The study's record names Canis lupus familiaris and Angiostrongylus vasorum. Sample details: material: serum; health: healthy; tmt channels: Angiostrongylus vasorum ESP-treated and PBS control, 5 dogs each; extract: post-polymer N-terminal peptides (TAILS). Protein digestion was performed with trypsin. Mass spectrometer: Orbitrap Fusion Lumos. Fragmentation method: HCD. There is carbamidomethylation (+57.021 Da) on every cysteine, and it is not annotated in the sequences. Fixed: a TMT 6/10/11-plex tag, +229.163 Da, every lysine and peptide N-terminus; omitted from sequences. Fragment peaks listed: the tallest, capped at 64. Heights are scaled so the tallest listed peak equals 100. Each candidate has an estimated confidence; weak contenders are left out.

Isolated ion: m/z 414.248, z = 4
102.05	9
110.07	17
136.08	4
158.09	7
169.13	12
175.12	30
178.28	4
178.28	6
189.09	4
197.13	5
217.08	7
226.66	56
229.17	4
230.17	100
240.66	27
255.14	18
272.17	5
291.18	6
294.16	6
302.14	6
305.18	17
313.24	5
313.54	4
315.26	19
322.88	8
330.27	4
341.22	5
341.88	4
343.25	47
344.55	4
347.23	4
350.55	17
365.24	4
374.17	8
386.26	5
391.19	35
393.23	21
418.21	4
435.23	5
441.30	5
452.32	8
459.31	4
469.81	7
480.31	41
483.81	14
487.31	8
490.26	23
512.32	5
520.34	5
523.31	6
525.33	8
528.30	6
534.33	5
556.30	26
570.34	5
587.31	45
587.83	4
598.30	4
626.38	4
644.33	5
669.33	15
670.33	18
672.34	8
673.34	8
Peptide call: LHEKTPVSER
Certainty: secure, 99%
Formula: C67[13C]8H126N18[15N]2O21 | Calculated mass: 1652.9615 Da | Intensity explained: 63% | Bond coverage: 8 of 9 | Protein: Albumin (ALB, P49822) | Precursor neutral mass: 1652.963 Da | Cleavage: one end was not made by the enzyme | Residues whose order the peaks leave open: S8-E9
Peak labels: 102.05 is E immonium; 110.07 is H immonium; 158.09 is y1-NH3; 169.13 is int PV-CO; 175.12 is y1; 189.09 is int SE-CO; 197.13 is int PV; 217.08 is int SE; 230.17 is whole tag; 240.66 is b2++; 294.16 is y5++; 305.18 is b3++; 315.26 is a1; 322.88 is b4+++; 343.25 is b1; 374.17 is y3-NH3; 391.19 is y3; 441.30 is int KT-H2O; 452.32 is a2; 459.31 is int KT; 480.31 is b2; 483.81 is b4++; 487.31 is int EK; 490.26 is y4; 523.31 is y7++; 525.33 is b5-H2O++; 534.33 is b5++; 587.31 is y5; 587.83 is y8++